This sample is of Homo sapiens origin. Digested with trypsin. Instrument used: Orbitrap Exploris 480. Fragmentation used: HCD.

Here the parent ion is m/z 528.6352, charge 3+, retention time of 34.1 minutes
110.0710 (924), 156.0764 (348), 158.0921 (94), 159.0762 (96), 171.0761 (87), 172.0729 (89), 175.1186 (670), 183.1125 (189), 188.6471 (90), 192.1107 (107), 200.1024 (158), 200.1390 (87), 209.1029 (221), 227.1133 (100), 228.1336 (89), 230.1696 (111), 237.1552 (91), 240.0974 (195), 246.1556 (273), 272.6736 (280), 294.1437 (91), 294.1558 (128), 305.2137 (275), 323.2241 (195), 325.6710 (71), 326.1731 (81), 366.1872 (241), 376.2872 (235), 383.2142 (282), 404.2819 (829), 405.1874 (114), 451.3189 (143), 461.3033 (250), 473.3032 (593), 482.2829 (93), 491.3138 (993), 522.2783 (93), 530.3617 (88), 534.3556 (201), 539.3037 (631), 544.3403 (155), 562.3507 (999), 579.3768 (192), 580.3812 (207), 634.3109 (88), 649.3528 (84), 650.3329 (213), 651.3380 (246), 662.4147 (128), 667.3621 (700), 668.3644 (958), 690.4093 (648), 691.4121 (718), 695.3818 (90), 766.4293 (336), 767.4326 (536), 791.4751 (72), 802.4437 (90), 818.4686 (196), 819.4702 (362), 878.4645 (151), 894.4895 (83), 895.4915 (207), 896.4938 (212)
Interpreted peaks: 562.3507 b3 | 491.3138 b2 | 110.0710 immonium H | 404.2819 b1 | 667.3621 y6 | 175.1186 y1 | 690.4093 b4 | 539.3037 y5 | 473.3032 b2-H2O | 766.4293 y7 | 383.2142 y3 | 305.2137 cleaved tag | 246.1556 y2 | 366.1872 y3-NH3 | 376.2872 a1 | 209.1029 int. HA | 650.3329 y6-NH3 | 534.3556 a3 | 818.4686 b5 | 200.1024 int. AQ | 544.3403 b3-H2O | 294.1558 int. GVH | 662.4147 a4 | 192.1107 y3^2+ | 159.0762 int. SA | 158.0921 y1-NH3 | 482.2829 y4 | 522.2783 y5-NH3 | 228.1336 int. QV | 200.1390 int. QV-CO | 894.4895 y8 | 325.6710 y6-NH3^2+
Ranked matches: {"[+304.2071]-VSAQQVQGVHAR": "very high, 99%"}
Elemental formula: C61[13C]7H115N21[15N]2O20
Error: -1.7 ppm
Explained intensity: 62%
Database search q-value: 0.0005
Species: Homo sapiens
Precursor neutral mass: 1582.884 Da